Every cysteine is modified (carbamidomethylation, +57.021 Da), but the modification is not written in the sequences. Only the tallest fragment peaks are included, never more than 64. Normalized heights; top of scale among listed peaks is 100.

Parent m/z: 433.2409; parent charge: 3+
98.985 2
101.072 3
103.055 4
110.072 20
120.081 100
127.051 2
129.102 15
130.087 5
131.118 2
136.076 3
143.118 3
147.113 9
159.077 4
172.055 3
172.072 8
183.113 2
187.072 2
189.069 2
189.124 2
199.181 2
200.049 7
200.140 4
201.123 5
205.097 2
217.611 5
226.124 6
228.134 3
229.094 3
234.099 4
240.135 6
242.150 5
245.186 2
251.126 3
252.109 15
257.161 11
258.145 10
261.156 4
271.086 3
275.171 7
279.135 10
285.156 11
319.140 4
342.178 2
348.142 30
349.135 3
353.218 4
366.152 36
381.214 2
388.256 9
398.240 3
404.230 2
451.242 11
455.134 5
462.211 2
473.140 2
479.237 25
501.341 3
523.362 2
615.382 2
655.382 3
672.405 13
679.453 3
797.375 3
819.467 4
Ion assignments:
147.113: y1 +K
275.171: y2 +Q
388.256: y3 +L
501.341: y4 +I
615.382: y5 +N
672.405: y6 +G
819.467: y7 +F
252.109: b2 +HN
366.152: b3 +N
479.237: b4 +I
797.375: b7 +FGN
129.102: y1-H2O
130.087: y1-NH3
257.161: y2-H2O
258.145: y2-NH3
655.382: y6-NH3
234.099: b2-H2O
348.142: b3-H2O
462.211: b4-NH3
451.242: a4
172.072: int(GN)
200.140: int(NI-CO)
205.097: int(FG)
228.134: int(NI)
229.094: int(NN)
242.150: int(LQ)
285.156: int(GNI)
319.140: int(FGN)
342.178: int(NNI)
398.240: int(GNIL)
101.072: immonium Q
110.072: immonium H
120.081: immonium F
Potential peptides:
* HNNIFGNILQK | 0.99
Modifications: none | Chemical formula: C58H92N18O16 | Calculated mass: 1296.6939 Da | Mass error: +5.4 ppm | Matched intensity: 78% | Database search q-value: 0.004 | Measured neutral mass: 1296.701 Da | Order not fixed by the main ion series: H1-N2

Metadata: Digest: trypsin. MS/MS acquired on Q Exactive.